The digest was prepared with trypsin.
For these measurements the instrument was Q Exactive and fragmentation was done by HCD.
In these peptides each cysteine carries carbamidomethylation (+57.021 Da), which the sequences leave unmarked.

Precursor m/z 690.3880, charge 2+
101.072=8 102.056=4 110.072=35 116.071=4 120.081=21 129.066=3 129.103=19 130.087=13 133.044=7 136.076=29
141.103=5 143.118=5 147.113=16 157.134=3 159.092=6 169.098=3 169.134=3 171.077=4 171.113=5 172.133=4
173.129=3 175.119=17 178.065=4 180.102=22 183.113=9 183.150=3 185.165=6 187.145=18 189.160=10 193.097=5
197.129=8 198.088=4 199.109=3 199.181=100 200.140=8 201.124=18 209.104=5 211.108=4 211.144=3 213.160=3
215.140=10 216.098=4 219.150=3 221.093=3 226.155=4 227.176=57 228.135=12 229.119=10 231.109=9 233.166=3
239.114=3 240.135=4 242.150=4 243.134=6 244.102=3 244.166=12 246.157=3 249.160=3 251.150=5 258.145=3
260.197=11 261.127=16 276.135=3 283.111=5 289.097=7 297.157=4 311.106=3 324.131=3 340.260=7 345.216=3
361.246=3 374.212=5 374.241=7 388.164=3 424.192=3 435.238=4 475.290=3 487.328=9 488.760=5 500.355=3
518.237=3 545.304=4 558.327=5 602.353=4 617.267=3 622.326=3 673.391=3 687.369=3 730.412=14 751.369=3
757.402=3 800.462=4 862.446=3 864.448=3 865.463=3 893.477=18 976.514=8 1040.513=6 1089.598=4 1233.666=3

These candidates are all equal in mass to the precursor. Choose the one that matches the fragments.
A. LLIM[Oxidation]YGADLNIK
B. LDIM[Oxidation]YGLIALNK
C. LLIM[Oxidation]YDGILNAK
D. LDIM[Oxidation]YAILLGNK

LLIM[Oxidation]YGADLNIK, candidate A.

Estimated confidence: 99%
Assigned peaks: y1-H2O = 129.103 | y1-NH3 = 130.087 | immonium Y = 136.076 | y1 = 147.113 | a2 = 199.181 | b2 = 227.176 | y2 = 260.197 | b3 = 340.260 | internal LIM[Oxidation] = 374.212 | y3 = 374.241 | internal IM[Oxidation]Y = 424.192 | y4 = 487.328 | y5 = 602.353 | y6 = 673.391 | y7 = 730.412 | y8 = 893.477 | y9-CH4SO = 976.514 | y9 = 1040.513 | y10-CH4SO = 1089.598 | b11 = 1233.666